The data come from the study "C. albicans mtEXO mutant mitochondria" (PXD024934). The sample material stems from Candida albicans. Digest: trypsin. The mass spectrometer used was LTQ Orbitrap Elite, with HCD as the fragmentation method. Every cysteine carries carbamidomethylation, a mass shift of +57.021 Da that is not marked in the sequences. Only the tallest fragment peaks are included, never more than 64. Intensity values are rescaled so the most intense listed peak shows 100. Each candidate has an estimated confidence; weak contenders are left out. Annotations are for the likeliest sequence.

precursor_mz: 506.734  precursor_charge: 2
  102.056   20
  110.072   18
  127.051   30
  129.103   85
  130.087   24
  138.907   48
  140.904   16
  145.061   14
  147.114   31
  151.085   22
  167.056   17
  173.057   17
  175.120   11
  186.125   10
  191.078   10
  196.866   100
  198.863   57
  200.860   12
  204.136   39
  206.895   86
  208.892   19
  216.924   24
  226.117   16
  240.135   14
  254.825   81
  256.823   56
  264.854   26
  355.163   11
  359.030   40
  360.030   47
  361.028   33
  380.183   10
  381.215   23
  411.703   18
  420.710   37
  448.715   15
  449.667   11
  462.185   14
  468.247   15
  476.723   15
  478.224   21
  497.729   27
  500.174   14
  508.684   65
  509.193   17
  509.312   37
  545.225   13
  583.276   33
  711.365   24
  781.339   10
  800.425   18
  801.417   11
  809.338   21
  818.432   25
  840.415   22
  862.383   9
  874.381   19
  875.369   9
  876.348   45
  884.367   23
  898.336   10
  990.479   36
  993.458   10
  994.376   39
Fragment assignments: y1 147.11 | y2 204.14 | y3 355.16 | y4 468.25 | y5 583.28 | y6 711.37 | y7 840.42 | y7 2+ 420.71 | y8 2+ 478.22 | b2 173.06 | b5 545.23 | b7 809.34 | y1-H2O 129.10 | y1-NH3 130.09 | y2-H2O 186.13 | y4-NH3 2+ 226.12 | y7-H2O 2+ 411.70 | a2 145.06 | a7 781.34 | p-H2O 2+ 497.73 | immonium E 102.06
Top candidate: GDEKDLEGK + a sodium ion in place of a proton (+21.982 Da) (site open)
Assignment confidence: 90%
Protein match: Elongation factor 2 (EFT2, Q5A0M4) | Organism: Candida albicans | Neutral mass: 1011.453 Da